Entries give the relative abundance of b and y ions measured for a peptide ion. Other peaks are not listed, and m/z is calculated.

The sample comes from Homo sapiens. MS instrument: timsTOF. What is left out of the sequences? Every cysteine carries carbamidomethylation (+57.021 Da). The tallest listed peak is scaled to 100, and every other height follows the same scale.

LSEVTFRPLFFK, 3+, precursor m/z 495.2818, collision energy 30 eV
201.123 ... 100 (b2)
294.181 ... 66 (y2)
441.250 ... 46 (y3)
577.840 ... 47 (y9(2+))
642.361 ... 81 (y10(2+))
651.386 ... 34 (y5)
685.877 ... 45 (y11(2+))
807.488 ... 39 (y6)
930.504 ... 53 (b8)
954.556 ... 38 (y7)
1055.604 ... 42 (y8)
1154.672 ... 49 (y9)

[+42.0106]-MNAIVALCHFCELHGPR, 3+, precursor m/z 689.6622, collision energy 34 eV
288.101 ... 100 (b2)
359.138 ... 79 (b3)
466.252 ... 31 (y4)
571.291 ... 69 (b5)
576.772 ... 44 (y9(2+))
656.787 ... 68 (y10(2+))
708.379 ... 18 (y6)
713.329 ... 72 (y11(2+))
748.848 ... 80 (y12(2+))
798.382 ... 88 (y13(2+))
854.924 ... 56 (y14(2+))
868.409 ... 40 (y7)
890.443 ... 70 (y15(2+))
947.464 ... 87 (y16(2+))
1015.478 ... 45 (y8)

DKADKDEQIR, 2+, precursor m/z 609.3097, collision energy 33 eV
416.262 ... 27 (y3)
430.193 ... 35 (b4)
545.304 ... 30 (y4)
558.288 ... 33 (b5)
660.331 ... 100 (y5)
673.315 ... 68 (b6)
788.426 ... 51 (y6)
802.358 ... 39 (b7)
903.453 ... 45 (y7)
974.490 ... 96 (y8)
1043.500 ... 37 (b9)

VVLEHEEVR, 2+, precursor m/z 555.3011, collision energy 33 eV
274.187 ... 36 (y2)
312.228 ... 18 (b3)
403.230 ... 20 (y3)
441.271 ... 25 (b4)
532.273 ... 20 (y4)
578.330 ... 15 (b5)
669.331 ... 94 (y5)
707.372 ... 18 (b6)
798.374 ... 69 (y6)
836.415 ... 17 (b7)
911.458 ... 100 (y7)
935.483 ... 4 (b8)
1010.527 ... 15 (y8)

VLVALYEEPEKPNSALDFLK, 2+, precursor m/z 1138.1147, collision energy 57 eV
213.160 ... 40 (b2)
260.197 ... 69 (y2)
312.228 ... 29 (b3)
383.265 ... 72 (b4)
496.349 ... 25 (b5)
522.292 ... 32 (y4)
635.376 ... 38 (y5)
659.413 ... 21 (b6)
788.455 ... 100 (b7)
793.445 ... 27 (y7)
917.498 ... 40 (b8)
1004.541 ... 44 (y9)
1271.688 ... 22 (b11)
1358.731 ... 30 (y12)
1616.817 ... 36 (y14)

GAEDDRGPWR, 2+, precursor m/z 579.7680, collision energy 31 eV
458.251 ... 35 (y3)
515.273 ... 100 (y4)
644.263 ... 80 (b6)
701.285 ... 41 (b7)
786.401 ... 24 (y6)
798.338 ... 50 (b8)
901.427 ... 52 (y7)
984.417 ... 88 (b9)

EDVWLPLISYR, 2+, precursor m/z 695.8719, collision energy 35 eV
245.077 ... 36 (b2)
344.145 ... 28 (b3)
425.214 ... 27 (y3)
530.225 ... 37 (b4)
538.298 ... 18 (y4)
643.309 ... 17 (b5)
651.382 ... 15 (y5)
740.361 ... 17 (b6)
748.435 ... 100 (y6)
861.519 ... 16 (y7)
1047.599 ... 23 (y8)

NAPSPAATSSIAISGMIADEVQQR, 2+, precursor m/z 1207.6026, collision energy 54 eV
530.305 ... 53 (y4)
538.262 ... 59 (b6)
609.299 ... 70 (b7)
797.379 ... 100 (b9)
845.411 ... 58 (y7)
958.495 ... 69 (y8)
1068.532 ... 28 (b12)
1146.557 ... 33 (y10)
1181.616 ... 41 (b13)
1233.589 ... 13 (y11)
1346.673 ... 43 (y12)
1417.710 ... 61 (y13)

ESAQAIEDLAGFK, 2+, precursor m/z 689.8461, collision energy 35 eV
416.178 ... 69 (b4)
422.240 ... 78 (y4)
487.215 ... 83 (b5)
535.324 ... 100 (y5)
650.351 ... 70 (y6)
779.393 ... 78 (y7)
892.477 ... 95 (y8)
963.515 ... 57 (y9)
1091.573 ... 77 (y10)

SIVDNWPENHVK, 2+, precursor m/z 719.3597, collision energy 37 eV
201.123 ... 59 (b2)
383.240 ... 50 (y3)
415.219 ... 53 (b4)
497.283 ... 63 (y4)
626.326 ... 50 (y5)
715.341 ... 37 (b6)
723.378 ... 100 (y6)
909.458 ... 67 (y7)
1023.501 ... 42 (y8)
1138.528 ... 38 (y9)
1192.538 ... 39 (b10)
1237.596 ... 59 (y10)

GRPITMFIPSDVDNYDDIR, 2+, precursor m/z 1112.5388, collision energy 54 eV
288.203 ... 6 (y2)
403.230 ... 44 (y3)
525.314 ... 33 (b5)
795.363 ... 100 (y6)
1009.458 ... 16 (y8)
1215.619 ... 26 (b11)
1308.570 ... 34 (y11)
1314.688 ... 17 (b12)

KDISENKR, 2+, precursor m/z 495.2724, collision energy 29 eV
303.214 ... 86 (y2)
357.213 ... 100 (b3)
444.245 ... 82 (b4)
546.299 ... 61 (y4)
573.288 ... 50 (b5)
633.331 ... 34 (y5)
746.416 ... 89 (y6)
861.442 ... 66 (y7)

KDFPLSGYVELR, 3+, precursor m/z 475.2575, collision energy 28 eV
288.203 ... 62 (y2)
391.198 ... 73 (b3)
417.246 ... 54 (y3)
488.250 ... 79 (b4)
516.314 ... 100 (y4)
601.334 ... 22 (b5)
679.377 ... 47 (y5)
688.366 ... 70 (b6)
736.399 ... 50 (y6)
745.388 ... 44 (b7)
823.431 ... 91 (y7)
908.451 ... 63 (b8)
936.515 ... 85 (y8)

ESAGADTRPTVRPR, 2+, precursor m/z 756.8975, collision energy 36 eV
272.172 ... 100 (y2)
527.341 ... 93 (y4)
725.442 ... 84 (y6)
788.353 ... 85 (b8)
1085.522 ... 79 (b11)